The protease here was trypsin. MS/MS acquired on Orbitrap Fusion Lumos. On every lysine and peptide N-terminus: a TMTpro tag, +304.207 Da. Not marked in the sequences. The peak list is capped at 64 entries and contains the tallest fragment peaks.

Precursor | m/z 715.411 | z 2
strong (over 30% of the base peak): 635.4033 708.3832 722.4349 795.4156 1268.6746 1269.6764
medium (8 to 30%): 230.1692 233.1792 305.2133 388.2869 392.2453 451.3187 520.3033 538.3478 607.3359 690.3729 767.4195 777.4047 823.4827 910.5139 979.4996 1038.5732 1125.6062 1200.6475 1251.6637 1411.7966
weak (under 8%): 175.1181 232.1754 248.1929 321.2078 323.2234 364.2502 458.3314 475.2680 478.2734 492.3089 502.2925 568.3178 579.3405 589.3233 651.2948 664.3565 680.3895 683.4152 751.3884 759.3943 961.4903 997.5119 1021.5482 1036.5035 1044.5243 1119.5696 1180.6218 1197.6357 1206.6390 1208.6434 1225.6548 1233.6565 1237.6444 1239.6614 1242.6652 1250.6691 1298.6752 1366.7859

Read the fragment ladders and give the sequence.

A precursor at m/z 715.411 with charge 2+ means a neutral mass of 1428.807 Da.

y series from the C-terminal end, starting value H2O + H+ (19.018):
y1 451.3187: +432.3009 = K(+304.21)
y2 538.3478: +87.0291 = S
y3 635.4033: +97.0555 = P
y4 722.4349: +87.0316 = S
y5 823.4827: +101.0478 = T
y6 910.5139: +87.0312 = S
y7 1038.5732: +128.0593 = Q
Last y ion to whole peptide (MH+): 391.24 = S with the terminal +304.21

b-ion series, N-terminus onward, starting at 1.007 (a proton):
b1 392.2453: +391.2380 = S with the terminal +304.21
b2 520.3033: +128.0580 = Q
b3 607.3359: +87.0326 = S
b4 708.3832: +101.0473 = T
b5 795.4156: +87.0324 = S
b7 979.4996: +184.0840 = a gap (could be P + S, in either order)
Subtracting water and the last b ion from MH+: 432.30 = K(+304.21)

Peptide matched to the spectrum: SQSTSPSK, computed mass 1428.807 Da.

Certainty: 0.99
Matched peaks: whole tag 305.2133, a1 364.2502, b1 392.2453, y1 451.3187, a2 492.3089, b2-H2O 502.2925, b2 520.3033, y2 538.3478, a3 579.3405, b3-H2O 589.3233, b3 607.3359, y3 635.4033, a4 680.3895, b4-H2O 690.3729, b4 708.3832, y4 722.4349, a5 767.4195, b5-H2O 777.4047, b5 795.4156, y5 823.4827, y6 910.5139, b7-H2O 961.4903, b7 979.4996, y7-NH3 1021.5482, y7 1038.5732